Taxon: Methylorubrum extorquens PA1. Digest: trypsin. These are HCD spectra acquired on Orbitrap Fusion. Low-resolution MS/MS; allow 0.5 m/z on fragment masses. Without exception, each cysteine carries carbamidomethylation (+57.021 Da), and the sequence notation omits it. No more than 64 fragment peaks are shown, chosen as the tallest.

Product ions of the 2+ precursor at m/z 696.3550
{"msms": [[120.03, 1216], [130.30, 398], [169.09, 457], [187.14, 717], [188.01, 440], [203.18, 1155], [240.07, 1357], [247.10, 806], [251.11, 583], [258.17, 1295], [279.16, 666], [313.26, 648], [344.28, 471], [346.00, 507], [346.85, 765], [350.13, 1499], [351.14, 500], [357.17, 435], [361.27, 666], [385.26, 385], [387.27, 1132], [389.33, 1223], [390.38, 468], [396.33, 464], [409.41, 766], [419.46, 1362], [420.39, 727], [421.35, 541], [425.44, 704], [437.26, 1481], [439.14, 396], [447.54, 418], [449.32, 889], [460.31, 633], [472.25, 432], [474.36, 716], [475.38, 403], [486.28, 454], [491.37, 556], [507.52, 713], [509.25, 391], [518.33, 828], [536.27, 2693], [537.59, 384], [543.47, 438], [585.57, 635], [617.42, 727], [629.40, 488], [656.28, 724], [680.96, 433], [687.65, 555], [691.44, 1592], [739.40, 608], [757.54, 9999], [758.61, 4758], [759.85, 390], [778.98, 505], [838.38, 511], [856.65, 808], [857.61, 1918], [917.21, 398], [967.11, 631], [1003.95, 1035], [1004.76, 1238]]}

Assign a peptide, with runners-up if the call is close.
VSAMFVPGEAGQAK
Conf.: 0.99
Other contenders: none found

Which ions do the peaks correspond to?
757.54 y_8
758.61 y_8 iso1
536.27 b_5
240.07 b_3-18
258.17 b_3
389.33 b_4
120.03 Imm-F
518.33 b_5-18
856.65 y_9
617.42 b_6-18
187.14 b_2
474.36 y_5
361.27 a_4
739.40 y_8-18
169.09 b_2-18
130.30 y_1-17
385.26 y_4-18